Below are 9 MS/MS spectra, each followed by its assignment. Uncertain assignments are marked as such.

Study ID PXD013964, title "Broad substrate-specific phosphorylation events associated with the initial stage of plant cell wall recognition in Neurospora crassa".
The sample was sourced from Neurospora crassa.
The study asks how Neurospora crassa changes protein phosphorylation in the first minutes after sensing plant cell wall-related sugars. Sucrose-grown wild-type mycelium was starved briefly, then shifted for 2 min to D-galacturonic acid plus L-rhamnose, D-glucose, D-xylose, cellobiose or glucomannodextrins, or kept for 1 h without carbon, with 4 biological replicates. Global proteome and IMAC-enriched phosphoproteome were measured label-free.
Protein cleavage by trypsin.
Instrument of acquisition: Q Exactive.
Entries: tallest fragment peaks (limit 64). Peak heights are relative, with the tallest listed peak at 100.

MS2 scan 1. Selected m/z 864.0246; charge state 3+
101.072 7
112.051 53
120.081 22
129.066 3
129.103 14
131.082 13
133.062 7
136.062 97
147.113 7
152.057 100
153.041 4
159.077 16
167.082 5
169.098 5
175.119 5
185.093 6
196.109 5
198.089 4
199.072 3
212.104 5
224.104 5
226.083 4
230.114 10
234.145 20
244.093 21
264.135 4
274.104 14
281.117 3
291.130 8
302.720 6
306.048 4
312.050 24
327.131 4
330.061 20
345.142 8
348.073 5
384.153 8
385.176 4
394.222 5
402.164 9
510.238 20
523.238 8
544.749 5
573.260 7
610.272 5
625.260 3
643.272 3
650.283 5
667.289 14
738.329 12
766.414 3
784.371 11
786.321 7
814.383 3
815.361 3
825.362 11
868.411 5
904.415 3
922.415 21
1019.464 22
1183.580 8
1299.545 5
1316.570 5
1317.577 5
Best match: SADQSTAGDTQIGNGS(ph)PPSAGSSSDSK isolated at M+1
How sure: confident
Elemental formula: C97H158N31O50P; Calculated mass: 2588.0511 Da; Explained intensity: 39%; Protein match: Protein phosphatase 2C isoform beta (NCU00434, Q7RXS5); Protein's organism: Neurospora crassa; Neutral mass: 2589.052 Da (M+1 peak)
Annotated peaks:
101.072 7 Imm-Q
112.051 53 unassigned
120.081 22 unassigned
129.066 3 unassigned
129.103 14 y1-18
131.082 13 a2
133.062 7 unassigned
136.062 97 unassigned
147.113 7 y1
152.057 100 unassigned
153.041 4 unassigned
159.077 16 b2
167.082 5 unassigned
169.098 5 unassigned
175.119 5 unassigned
185.093 6 unassigned
196.109 5 unassigned
198.089 4 unassigned
199.072 3 unassigned
212.104 5 internal TAG-18
224.104 5 unassigned
226.083 4 unassigned
230.114 10 internal TAG
234.145 20 y2
244.093 21 internal AGD
264.135 4 unassigned
274.104 14 b3
281.117 3 unassigned
291.130 8 unassigned
302.720 6 unassigned
306.048 4 unassigned
312.050 24 unassigned
327.131 4 internal DTQ-18
330.061 20 unassigned
345.142 8 internal DTQ
348.073 5 unassigned
384.153 8 b4-18
385.176 4 unassigned
394.222 5 unassigned
402.164 9 b4
510.238 20 y11^2+
523.238 8 y5
544.749 5 y12-98^2+
573.260 7 y13-98^2+
610.272 5 y6
625.260 3 unassigned
643.272 3 b7-18
650.283 5 unassigned
667.289 14 y7
738.329 12 y8
766.414 3 unassigned
784.371 11 unassigned
786.321 7 unassigned
814.383 3 unassigned
815.361 3 unassigned
825.362 11 y9
868.411 5 unassigned
904.415 3 unassigned
922.415 21 y10
1019.464 22 y11
1183.580 8 unassigned
1299.545 5 unassigned
1316.570 5 y15-98
1317.577 5 y15-98 isotope

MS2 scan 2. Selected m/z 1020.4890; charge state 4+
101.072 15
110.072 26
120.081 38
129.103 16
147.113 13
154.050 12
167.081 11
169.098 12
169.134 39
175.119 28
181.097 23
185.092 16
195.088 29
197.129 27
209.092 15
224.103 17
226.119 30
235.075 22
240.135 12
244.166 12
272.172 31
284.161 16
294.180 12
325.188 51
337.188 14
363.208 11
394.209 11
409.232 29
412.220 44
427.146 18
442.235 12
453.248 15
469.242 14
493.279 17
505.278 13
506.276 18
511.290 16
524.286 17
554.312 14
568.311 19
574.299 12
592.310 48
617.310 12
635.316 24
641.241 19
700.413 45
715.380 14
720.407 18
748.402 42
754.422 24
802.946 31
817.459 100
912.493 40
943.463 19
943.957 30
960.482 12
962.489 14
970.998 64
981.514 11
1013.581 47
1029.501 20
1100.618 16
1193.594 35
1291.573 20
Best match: SM(ox)SGQS(ph)FDDVFGPSLNVPVQSPTPPPAAASPVPQVQAFK isolated at M+1
How sure: unlikely
Not ruled out: SM(ox)S(ph)GQSFDDVFGPSLNVPVQSPTPPPAAASPVPQVQAFK isolated at M+1 (unlikely); SM(ox)SGQSFDDVFGPSLNVPVQS(ph)PTPPPAAASPVPQVQAFK isolated at M+1 (unlikely)
Neutral mass: 4077.927 Da (M+1 peak)
Annotated peaks (best match):
101.072 15 Imm-Q
110.072 26 unassigned
120.081 38 Imm-F
129.103 16 y1-18
147.113 13 y1
154.050 12 unassigned
167.081 11 unassigned
169.098 12 unassigned
169.134 39 unassigned
175.119 28 unassigned
181.097 23 unassigned
185.092 16 unassigned
195.088 29 unassigned
197.129 27 unassigned
209.092 15 unassigned
224.103 17 unassigned
226.119 30 unassigned
235.075 22 b2
240.135 12 internal PAA
244.166 12 unassigned
272.172 31 unassigned
284.161 16 internal SPV
294.180 12 y2
325.188 51 internal PVQ
337.188 14 internal PPAA
363.208 11 unassigned
394.209 11 unassigned
409.232 29 y7^2+
412.220 44 internal PSLN
427.146 18 unassigned
442.235 12 unassigned
453.248 15 internal PQVQ
469.242 14 unassigned
493.279 17 y4
505.278 13 internal PPPAAA
506.276 18 unassigned
511.290 16 internal PSLNV
524.286 17 internal PQVQA
554.312 14 unassigned
568.311 19 unassigned
574.299 12 unassigned
592.310 48 unassigned
617.310 12 unassigned
635.316 24 unassigned
641.241 19 unassigned
700.413 45 unassigned
715.380 14 unassigned
720.407 18 y6
748.402 42 unassigned
754.422 24 y15^2+
802.946 31 y16^2+
817.459 100 y7
912.493 40 unassigned
943.463 19 unassigned
943.957 30 unassigned
960.482 12 unassigned
962.489 14 unassigned
970.998 64 unassigned
981.514 11 unassigned
1013.581 47 y9
1029.501 20 unassigned
1100.618 16 y10
1193.594 35 unassigned
1291.573 20 unassigned

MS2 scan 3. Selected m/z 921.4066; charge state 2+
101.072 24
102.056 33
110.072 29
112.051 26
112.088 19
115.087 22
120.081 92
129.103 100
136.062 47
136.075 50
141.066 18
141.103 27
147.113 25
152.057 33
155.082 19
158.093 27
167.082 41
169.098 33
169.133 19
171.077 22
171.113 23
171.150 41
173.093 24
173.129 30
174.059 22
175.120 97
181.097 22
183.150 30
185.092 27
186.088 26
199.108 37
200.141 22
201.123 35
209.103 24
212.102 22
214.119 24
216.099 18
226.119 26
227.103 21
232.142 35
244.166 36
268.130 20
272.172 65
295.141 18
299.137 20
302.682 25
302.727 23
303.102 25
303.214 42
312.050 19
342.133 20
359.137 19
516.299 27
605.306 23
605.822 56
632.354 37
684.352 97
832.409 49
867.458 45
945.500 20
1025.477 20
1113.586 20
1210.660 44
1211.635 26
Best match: S(ph)M(ox)TNTPPALGAGGMVNAR isolated at M+1
How sure: possible
Not ruled out: SM(ox)T(ph)NTPPALGAGGMVNAR isolated at M+1 (unlikely); SM(ox)TNT(ph)PPALGAGGMVNAR isolated at M+1 (unlikely)
Neutral mass: 1840.799 Da (M+1 peak)
Annotated peaks (best match):
101.072 24 unassigned
102.056 33 unassigned
110.072 29 unassigned
112.051 26 unassigned
112.088 19 Imm-R-17
115.087 22 unassigned
120.081 92 unassigned
129.103 100 unassigned
136.062 47 unassigned
136.075 50 unassigned
141.066 18 unassigned
141.103 27 unassigned
147.113 25 unassigned
152.057 33 unassigned
155.082 19 unassigned
158.093 27 y1-17
167.082 41 unassigned
169.098 33 unassigned
169.133 19 unassigned
171.077 22 unassigned
171.113 23 unassigned
171.150 41 unassigned
173.093 24 unassigned
173.129 30 unassigned
174.059 22 unassigned
175.120 97 y1
181.097 22 unassigned
183.150 30 unassigned
185.092 27 unassigned
186.088 26 unassigned
199.108 37 unassigned
200.141 22 unassigned
201.123 35 unassigned
209.103 24 unassigned
212.102 22 unassigned
214.119 24 unassigned
216.099 18 unassigned
226.119 26 unassigned
227.103 21 unassigned
232.142 35 unassigned
244.166 36 unassigned
268.130 20 unassigned
272.172 65 unassigned
295.141 18 unassigned
299.137 20 unassigned
302.682 25 unassigned
302.727 23 unassigned
303.102 25 unassigned
303.214 42 unassigned
312.050 19 unassigned
342.133 20 unassigned
359.137 19 unassigned
516.299 27 unassigned
605.306 23 unassigned
605.822 56 y13^2+
632.354 37 unassigned
684.352 97 unassigned
832.409 49 y9
867.458 45 unassigned
945.500 20 y10
1025.477 20 unassigned
1113.586 20 y12
1210.660 44 y13
1211.635 26 unassigned

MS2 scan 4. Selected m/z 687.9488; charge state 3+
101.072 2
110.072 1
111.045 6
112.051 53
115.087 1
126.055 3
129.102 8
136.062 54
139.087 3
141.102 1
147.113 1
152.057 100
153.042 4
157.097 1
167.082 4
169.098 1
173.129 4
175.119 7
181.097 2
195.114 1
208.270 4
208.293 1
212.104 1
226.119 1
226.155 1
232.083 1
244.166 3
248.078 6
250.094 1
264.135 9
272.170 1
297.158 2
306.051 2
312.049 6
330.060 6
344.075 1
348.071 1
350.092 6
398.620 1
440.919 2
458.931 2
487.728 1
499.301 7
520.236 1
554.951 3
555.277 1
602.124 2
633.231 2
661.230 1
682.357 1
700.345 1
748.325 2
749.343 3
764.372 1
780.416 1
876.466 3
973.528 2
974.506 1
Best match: LGTASSQQEGDGT(ph)PMETDR isolated at M+2
How sure: unlikely
Neutral mass: 2060.825 Da (M+2 peak)
Annotated peaks:
101.072 2 Imm-Q
110.072 1 unassigned
111.045 6 unassigned
112.051 53 unassigned
115.087 1 unassigned
126.055 3 unassigned
129.102 8 unassigned
136.062 54 unassigned
139.087 3 unassigned
141.102 1 unassigned
147.113 1 unassigned
152.057 100 unassigned
153.042 4 unassigned
157.097 1 unassigned
167.082 4 unassigned
169.098 1 unassigned
173.129 4 unassigned
175.119 7 y1
181.097 2 unassigned
195.114 1 unassigned
208.270 4 unassigned
208.293 1 unassigned
212.104 1 unassigned
226.119 1 unassigned
226.155 1 unassigned
232.083 1 unassigned
244.166 3 a3
248.078 6 unassigned
250.094 1 unassigned
264.135 9 unassigned
272.170 1 unassigned
297.158 2 unassigned
306.051 2 unassigned
312.049 6 unassigned
330.060 6 unassigned
344.075 1 unassigned
348.071 1 unassigned
350.092 6 unassigned
398.620 1 unassigned
440.919 2 unassigned
458.931 2 unassigned
487.728 1 unassigned
499.301 7 unassigned
520.236 1 y4
554.951 3 unassigned
555.277 1 unassigned
602.124 2 unassigned
633.231 2 unassigned
661.230 1 unassigned
682.357 1 unassigned
700.345 1 unassigned
748.325 2 y6
749.343 3 unassigned
764.372 1 unassigned
780.416 1 unassigned
876.466 3 unassigned
973.528 2 unassigned
974.506 1 unassigned

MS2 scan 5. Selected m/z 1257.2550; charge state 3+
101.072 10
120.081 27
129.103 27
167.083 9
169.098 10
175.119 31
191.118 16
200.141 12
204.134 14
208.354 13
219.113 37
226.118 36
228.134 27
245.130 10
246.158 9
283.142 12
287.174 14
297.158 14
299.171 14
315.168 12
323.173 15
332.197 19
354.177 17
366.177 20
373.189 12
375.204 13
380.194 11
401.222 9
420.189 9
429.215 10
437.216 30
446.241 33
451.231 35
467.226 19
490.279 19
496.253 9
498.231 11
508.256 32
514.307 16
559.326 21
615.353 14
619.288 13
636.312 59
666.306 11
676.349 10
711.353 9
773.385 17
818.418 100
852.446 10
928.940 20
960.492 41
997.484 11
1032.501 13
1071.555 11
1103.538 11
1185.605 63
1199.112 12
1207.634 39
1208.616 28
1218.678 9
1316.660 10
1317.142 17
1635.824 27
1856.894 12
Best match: AS(ph)PQAAQPFASPPANSPFQSAPPQQPQPTGTNPFAR isolated at M+2
How sure: likely
Not ruled out: ASPQAAQPFAS(ph)PPAN(deam)SPFQSAPPQQPQPTGTNPFAR isolated at M+1 (unlikely)
Protein match: ENTH domain-containing protein (NCU02586, Q7SHN2); Protein's organism: Neurospora crassa; Neutral mass: 3768.743 Da (M+2 peak)
Annotated peaks (best match):
101.072 10 Imm-Q
120.081 27 Imm-F
129.103 27 unassigned
167.083 9 unassigned
169.098 10 unassigned
175.119 31 y1
191.118 16 unassigned
200.141 12 unassigned
204.134 14 unassigned
208.354 13 unassigned
219.113 37 unassigned
226.118 36 unassigned
228.134 27 unassigned
245.130 10 unassigned
246.158 9 y2
283.142 12 internal PAN
287.174 14 unassigned
297.158 14 internal PQA
299.171 14 unassigned
315.168 12 unassigned
323.173 15 internal PPQ
332.197 19 unassigned
354.177 17 internal PQQ
366.177 20 b4-98
373.189 12 y7-17^2+
375.204 13 unassigned
380.194 11 internal PPAN
401.222 9 unassigned
420.189 9 unassigned
429.215 10 unassigned
437.216 30 b5-98
446.241 33 unassigned
451.231 35 internal PPQQ
467.226 19 internal PPANS
490.279 19 y4
496.253 9 internal PQAAQ
498.231 11 unassigned
508.256 32 b6-98
514.307 16 unassigned
559.326 21 unassigned
615.353 14 unassigned
619.288 13 unassigned
636.312 59 b7-98
666.306 11 unassigned
676.349 10 unassigned
711.353 9 unassigned
773.385 17 unassigned
818.418 100 y15^2+
852.446 10 unassigned
928.940 20 unassigned
960.492 41 y9
997.484 11 unassigned
1032.501 13 unassigned
1071.555 11 unassigned
1103.538 11 unassigned
1185.605 63 y11
1199.112 12 unassigned
1207.634 39 unassigned
1208.616 28 unassigned
1218.678 9 unassigned
1316.660 10 y25^2+
1317.142 17 unassigned
1635.824 27 y15
1856.894 12 unassigned

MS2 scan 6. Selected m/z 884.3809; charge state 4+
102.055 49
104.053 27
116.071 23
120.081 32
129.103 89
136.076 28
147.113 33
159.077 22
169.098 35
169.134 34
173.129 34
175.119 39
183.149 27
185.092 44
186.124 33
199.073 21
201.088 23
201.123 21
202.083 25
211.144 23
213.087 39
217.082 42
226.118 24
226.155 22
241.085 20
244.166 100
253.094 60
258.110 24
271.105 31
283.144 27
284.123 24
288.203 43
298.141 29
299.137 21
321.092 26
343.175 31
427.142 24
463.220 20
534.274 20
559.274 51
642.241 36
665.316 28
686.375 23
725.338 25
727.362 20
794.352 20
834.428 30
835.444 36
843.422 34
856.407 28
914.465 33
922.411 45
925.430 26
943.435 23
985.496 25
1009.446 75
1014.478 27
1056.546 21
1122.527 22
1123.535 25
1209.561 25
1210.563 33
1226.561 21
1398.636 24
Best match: KATEEPAESAETVDTMDTTADADAAAAS(ph)SDEKPK isolated at M+1
How sure: possible
Not ruled out: KATEEPAESAETVDTMDTTADADAAAASS(ph)DEKPK isolated at M+1 (possible)
Protein match: RNA-binding protein (NCU04273, Q1K795); Protein's organism: Neurospora crassa; Neutral mass: 3533.494 Da (M+1 peak)
Annotated peaks (best match):
102.055 49 Imm-E
104.053 27 Imm-M
116.071 23 unassigned
120.081 32 unassigned
129.103 89 y1-18
136.076 28 unassigned
147.113 33 y1
159.077 22 unassigned
169.098 35 unassigned
169.134 34 unassigned
173.129 34 unassigned
175.119 39 unassigned
183.149 27 unassigned
185.092 44 unassigned
186.124 33 unassigned
199.073 21 unassigned
201.088 23 unassigned
201.123 21 unassigned
202.083 25 unassigned
211.144 23 unassigned
213.087 39 unassigned
217.082 42 unassigned
226.118 24 unassigned
226.155 22 y2-18
241.085 20 unassigned
244.166 100 y2
253.094 60 unassigned
258.110 24 internal ADA
271.105 31 unassigned
283.144 27 unassigned
284.123 24 unassigned
288.203 43 unassigned
298.141 29 internal EPA
299.137 21 unassigned
321.092 26 unassigned
343.175 31 unassigned
427.142 24 unassigned
463.220 20 b9-18^2+
534.274 20 unassigned
559.274 51 b5
642.241 36 unassigned
665.316 28 unassigned
686.375 23 unassigned
725.338 25 unassigned
727.362 20 b7
794.352 20 unassigned
834.428 30 unassigned
835.444 36 unassigned
843.422 34 y8-98
856.407 28 b8
914.465 33 y9-98
922.411 45 unassigned
925.430 26 b9-18
943.435 23 b9
985.496 25 y10-98
1009.446 75 unassigned
1014.478 27 b10
1056.546 21 unassigned
1122.527 22 unassigned
1123.535 25 unassigned
1209.561 25 unassigned
1210.563 33 unassigned
1226.561 21 b12-18
1398.636 24 unassigned

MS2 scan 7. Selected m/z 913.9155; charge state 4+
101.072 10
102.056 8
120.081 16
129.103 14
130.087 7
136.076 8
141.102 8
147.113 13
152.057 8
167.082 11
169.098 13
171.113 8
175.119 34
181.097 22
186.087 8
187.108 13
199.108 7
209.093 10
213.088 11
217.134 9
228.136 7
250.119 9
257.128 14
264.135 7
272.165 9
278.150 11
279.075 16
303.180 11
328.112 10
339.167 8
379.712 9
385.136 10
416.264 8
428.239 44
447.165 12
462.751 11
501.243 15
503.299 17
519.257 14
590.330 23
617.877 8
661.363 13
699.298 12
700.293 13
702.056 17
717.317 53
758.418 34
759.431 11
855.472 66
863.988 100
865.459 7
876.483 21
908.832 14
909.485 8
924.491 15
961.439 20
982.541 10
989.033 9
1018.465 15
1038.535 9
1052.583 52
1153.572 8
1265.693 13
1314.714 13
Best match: QRTDTDPFGPDDSLTGSAILGGAQDNS(ph)PPASSLQR isolated at M+1
How sure: probable
Elemental formula: C148H236N45O61P; Calculated mass: 3650.6486 Da; Explained intensity: 51%; Protein match: GYF domain-containing protein (NCU09657, Q7S266); Protein's organism: Neurospora crassa; Neutral mass: 3651.633 Da (M+1 peak)
Annotated peaks:
101.072 10 a1
102.056 8 unassigned
120.081 16 Imm-F
129.103 14 unassigned
130.087 7 unassigned
136.076 8 unassigned
141.102 8 internal PA-28
147.113 13 unassigned
152.057 8 unassigned
167.082 11 unassigned
169.098 13 internal PA
171.113 8 internal LG
175.119 34 y1
181.097 22 unassigned
186.087 8 internal GGA
187.108 13 unassigned
199.108 7 unassigned
209.093 10 unassigned
213.088 11 internal DP
217.134 9 unassigned
228.136 7 internal LGG
250.119 9 unassigned
257.128 14 unassigned
264.135 7 unassigned
272.165 9 unassigned
278.150 11 unassigned
279.075 16 unassigned
303.180 11 y2
328.112 10 internal PDD
339.167 8 unassigned
379.712 9 y7^2+
385.136 10 internal GPDD
416.264 8 y3
428.239 44 y8^2+
447.165 12 unassigned
462.751 11 y9-98^2+
501.243 15 b4
503.299 17 y4
519.257 14 unassigned
590.330 23 y5
617.877 8 unassigned
661.363 13 y6
699.298 12 b6-18
700.293 13 b6-17
702.056 17 unassigned
717.317 53 b6
758.418 34 y7
759.431 11 unassigned
855.472 66 y8
863.988 100 unassigned
865.459 7 unassigned
876.483 21 unassigned
908.832 14 unassigned
909.485 8 unassigned
924.491 15 y9-98
961.439 20 b8
982.541 10 unassigned
989.033 9 unassigned
1018.465 15 b9
1038.535 9 y10-98
1052.583 52 unassigned
1153.572 8 y11-98
1265.693 13 unassigned
1314.714 13 unassigned

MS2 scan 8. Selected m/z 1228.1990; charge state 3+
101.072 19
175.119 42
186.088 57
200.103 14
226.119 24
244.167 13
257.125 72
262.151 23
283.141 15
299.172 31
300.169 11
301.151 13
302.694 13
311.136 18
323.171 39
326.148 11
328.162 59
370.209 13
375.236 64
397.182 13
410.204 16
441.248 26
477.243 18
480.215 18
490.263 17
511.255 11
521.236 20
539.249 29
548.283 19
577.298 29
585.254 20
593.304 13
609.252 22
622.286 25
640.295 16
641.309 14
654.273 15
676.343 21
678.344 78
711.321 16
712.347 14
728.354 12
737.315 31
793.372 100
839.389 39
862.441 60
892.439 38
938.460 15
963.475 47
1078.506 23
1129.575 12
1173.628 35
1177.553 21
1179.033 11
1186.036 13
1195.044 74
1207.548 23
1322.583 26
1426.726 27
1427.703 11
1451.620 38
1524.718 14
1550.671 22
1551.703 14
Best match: ANAAITS(ph)PTEEQPPQSETAQVEDEDAVDTSDLSR isolated at M+1
How sure: likely
Not ruled out: ANAAITS(ph)PTEEQ(deam)PPQSETAQVEDEDAVDTSDLSR (unlikely); ANAAITSPT(ph)EEQPPQSETAQVEDEDAVDTSDLSR isolated at M+1 (unlikely); ANAAIT(ph)SPTEEQPPQSETAQVEDEDAVDTSDLSR isolated at M+1 (unlikely)
Protein match: DUF4045 domain-containing protein (NCU00219, Q7RXK8); Protein's organism: Neurospora crassa; Neutral mass: 3681.575 Da (M+1 peak)
Annotated peaks (best match):
101.072 19 Imm-Q
175.119 42 y1
186.088 57 b2
200.103 14 internal AQ
226.119 24 internal QP
244.167 13 unassigned
257.125 72 b3
262.151 23 y2
283.141 15 internal TAQ-18
299.172 31 internal AQV
300.169 11 a4
301.151 13 internal TAQ
302.694 13 unassigned
311.136 18 b4-17
323.171 39 internal QPP
326.148 11 unassigned
328.162 59 b4
370.209 13 internal NAAI
375.236 64 y3
397.182 13 unassigned
410.204 16 internal PPQS
441.248 26 b5
477.243 18 unassigned
480.215 18 unassigned
490.263 17 y4
511.255 11 unassigned
521.236 20 unassigned
539.249 29 internal PPQSE
548.283 19 unassigned
577.298 29 y5
585.254 20 internal PTEEQ
593.304 13 unassigned
609.252 22 unassigned
622.286 25 unassigned
640.295 16 internal PPQSET
641.309 14 unassigned
654.273 15 unassigned
676.343 21 unassigned
678.344 78 y6
711.321 16 unassigned
712.347 14 unassigned
728.354 12 unassigned
737.315 31 unassigned
793.372 100 y7
839.389 39 unassigned
862.441 60 unassigned
892.439 38 y8
938.460 15 b10-98
963.475 47 y9
1078.506 23 y10
1129.575 12 unassigned
1173.628 35 unassigned
1177.553 21 unassigned
1179.033 11 unassigned
1186.036 13 y22-18^2+
1195.044 74 y22^2+
1207.548 23 y11
1322.583 26 y12
1426.726 27 unassigned
1427.703 11 unassigned
1451.620 38 y13
1524.718 14 unassigned
1550.671 22 y14
1551.703 14 unassigned

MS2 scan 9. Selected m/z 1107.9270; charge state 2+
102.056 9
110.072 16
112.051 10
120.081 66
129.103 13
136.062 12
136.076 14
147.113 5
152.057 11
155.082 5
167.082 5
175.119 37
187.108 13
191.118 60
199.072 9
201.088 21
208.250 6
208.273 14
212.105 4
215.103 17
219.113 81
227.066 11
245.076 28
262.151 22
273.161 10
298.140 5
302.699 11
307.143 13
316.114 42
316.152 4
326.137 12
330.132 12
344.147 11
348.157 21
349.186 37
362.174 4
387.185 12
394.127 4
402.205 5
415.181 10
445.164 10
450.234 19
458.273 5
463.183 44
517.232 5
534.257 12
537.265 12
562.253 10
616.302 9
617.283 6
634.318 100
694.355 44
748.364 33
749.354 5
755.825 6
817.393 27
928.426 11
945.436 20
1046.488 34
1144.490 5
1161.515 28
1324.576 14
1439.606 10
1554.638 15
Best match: FAEDVDDYDTQS(ph)NPSTSSR isolated at M+1
How sure: probable
Elemental formula: C87H129N24O42P; Calculated mass: 2212.8434 Da; Explained intensity: 79%; Protein match: EF hand domain-containing protein (NCU02115, Q7SCY9); Protein's organism: Neurospora crassa; Neutral mass: 2213.839 Da (M+1 peak)
Annotated peaks:
102.056 9 Imm-E
110.072 16 unassigned
112.051 10 unassigned
120.081 66 Imm-F
129.103 13 unassigned
136.062 12 unassigned
136.076 14 Imm-Y
147.113 5 unassigned
152.057 11 unassigned
155.082 5 unassigned
167.082 5 unassigned
175.119 37 y1
187.108 13 internal DV-28
191.118 60 a2
199.072 9 unassigned
201.088 21 internal AE
208.250 6 unassigned
208.273 14 unassigned
212.105 4 internal NP
215.103 17 internal DV
219.113 81 b2
227.066 11 internal ED-18
245.076 28 internal ED
262.151 22 y2
273.161 10 unassigned
298.140 5 unassigned
302.699 11 unassigned
307.143 13 unassigned
316.114 42 internal AED
316.152 4 unassigned
326.137 12 internal EDV-18
330.132 12 internal DVD
344.147 11 internal EDV
348.157 21 b3
349.186 37 y3
362.174 4 unassigned
387.185 12 unassigned
394.127 4 internal DDY
402.205 5 unassigned
415.181 10 internal AEDV
445.164 10 b4-18
450.234 19 y4
458.273 5 unassigned
463.183 44 b4
517.232 5 unassigned
534.257 12 a5
537.265 12 y5
562.253 10 b5
616.302 9 y6-18
617.283 6 y6-17
634.318 100 y6
694.355 44 unassigned
748.364 33 y7
749.354 5 unassigned
755.825 6 unassigned
817.393 27 y8-98
928.426 11 unassigned
945.436 20 y9-98
1046.488 34 y10-98
1144.490 5 unassigned
1161.515 28 y11-98
1324.576 14 y12-98
1439.606 10 y13-98
1554.638 15 y14-98